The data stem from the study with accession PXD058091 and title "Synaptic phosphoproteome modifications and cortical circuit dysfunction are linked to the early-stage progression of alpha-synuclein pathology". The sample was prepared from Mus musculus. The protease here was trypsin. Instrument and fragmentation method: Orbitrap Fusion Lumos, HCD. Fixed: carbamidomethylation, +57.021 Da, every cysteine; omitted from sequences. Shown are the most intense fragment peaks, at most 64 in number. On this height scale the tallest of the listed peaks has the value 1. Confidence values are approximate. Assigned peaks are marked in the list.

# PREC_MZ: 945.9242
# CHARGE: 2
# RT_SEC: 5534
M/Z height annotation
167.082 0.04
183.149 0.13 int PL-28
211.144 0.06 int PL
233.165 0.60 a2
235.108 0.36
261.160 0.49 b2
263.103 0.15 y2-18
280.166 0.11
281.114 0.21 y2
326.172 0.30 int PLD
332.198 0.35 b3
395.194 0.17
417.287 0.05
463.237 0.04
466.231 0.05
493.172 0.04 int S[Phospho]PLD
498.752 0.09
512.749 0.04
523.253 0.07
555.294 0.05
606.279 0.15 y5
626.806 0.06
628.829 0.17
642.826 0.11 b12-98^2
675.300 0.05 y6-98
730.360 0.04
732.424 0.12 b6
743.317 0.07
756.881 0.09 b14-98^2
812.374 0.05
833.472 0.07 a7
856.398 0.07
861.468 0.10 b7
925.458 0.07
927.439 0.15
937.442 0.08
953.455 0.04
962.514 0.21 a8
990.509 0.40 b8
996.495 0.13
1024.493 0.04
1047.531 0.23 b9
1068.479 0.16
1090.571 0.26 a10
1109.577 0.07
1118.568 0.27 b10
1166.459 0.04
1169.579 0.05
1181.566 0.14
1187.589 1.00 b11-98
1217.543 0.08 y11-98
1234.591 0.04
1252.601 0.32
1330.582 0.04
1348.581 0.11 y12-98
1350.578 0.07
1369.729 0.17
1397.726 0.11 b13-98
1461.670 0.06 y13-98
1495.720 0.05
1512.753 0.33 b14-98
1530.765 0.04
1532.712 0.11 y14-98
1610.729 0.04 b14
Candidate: FLALMREEGAS[Phospho]PLDFD
Reliability: high
Elemental formula: C81H124N19O29PS; Calculated monoisotopic mass: 1889.8271 Da; Intensity explained: 66%; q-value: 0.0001; Observed mass: 1889.834 Da; Stretches of unproven order: F1-L2, L4-R6, P12-D14, F15-D16